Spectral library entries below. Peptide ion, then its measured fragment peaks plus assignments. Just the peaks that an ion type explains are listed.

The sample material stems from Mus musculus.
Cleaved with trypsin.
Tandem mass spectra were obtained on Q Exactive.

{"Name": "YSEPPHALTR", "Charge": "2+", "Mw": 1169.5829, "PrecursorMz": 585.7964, "peakList": {"102.055": [22, "immonium E"],"110.072": [20, "immonium H"],"112.087": [5, "immonium R-NH3"],"136.076": [57, "immonium Y"],"175.119": [30, "y1"],"199.109": [7, "int EP-CO"],"223.108": [18, "a2"],"227.102": [5, "int EP"],"233.092": [25, "b2-H2O"],"251.103": [13, "b2"],"299.177": [25, "y5++"],"347.703": [31, "y6++"],"362.136": [14, "b3-H2O"],"389.252": [6, "y3"],"396.230": [100, "y7++"],"451.746": [14, "y8-H2O++"],"460.288": [15, "y4"],"597.349": [14, "y5"],"694.401": [40, "y6"],"791.454": [55, "y7"],"920.499": [7, "y8"],"1007.531": [9, "y9"]}}
Confidence: 0.99

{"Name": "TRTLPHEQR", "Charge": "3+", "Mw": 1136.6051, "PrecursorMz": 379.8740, "peakList": {"102.055": [7, "immonium E"],"110.071": [43, "immonium H"],"112.087": [10, "immonium R-NH3"],"158.092": [7, "y1-NH3"],"175.119": [32, "y1"],"235.119": [8, "int PH"],"241.129": [8, "b2-NH3"],"258.155": [8, "b2"],"285.143": [15, "y4++"],"285.173": [8, "b5++"],"303.177": [50, "y2"],"331.205": [8, "a3"],"333.669": [26, "y5++"],"353.703": [12, "b6++"],"359.202": [30, "b3"],"373.871": [6, "prec-H2O+++"],"414.208": [12, "y3-H2O"],"418.223": [5, "b7++"],"432.219": [75, "y3"],"444.292": [26, "a4"],"472.287": [100, "b4"],"510.275": [6, "y8-NH3++"],"552.252": [5, "y4-NH3"],"666.331": [18, "y5"]}}
Confidence: 0.99

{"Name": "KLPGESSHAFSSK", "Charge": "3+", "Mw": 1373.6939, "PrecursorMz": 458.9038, "peakList": {"101.107": [3, "a1"],"110.072": [20, "immonium H"],"120.081": [3, "immonium F"],"129.102": [100, "y1-H2O"],"130.086": [7, "y1-NH3"],"147.113": [11, "y1"],"161.092": [9, "y3++"],"224.176": [5, "b2-H2O"],"225.159": [4, "b2-NH3"],"234.145": [6, "y2"],"242.186": [5, "b2"],"284.125": [9, "int PGE"],"321.178": [7, "y3"],"378.512": [6, "y11+++"],"468.243": [6, "y4"],"518.738": [8, "y10++"],"539.285": [8, "y5"],"558.260": [5, "y11-H2O++"],"567.263": [38, "y11++"],"676.334": [3, "y6"],"763.365": [3, "y7"],"850.399": [6, "y8"],"979.439": [3, "y9"],"1036.468": [14, "y10"]}}
Confidence: 0.99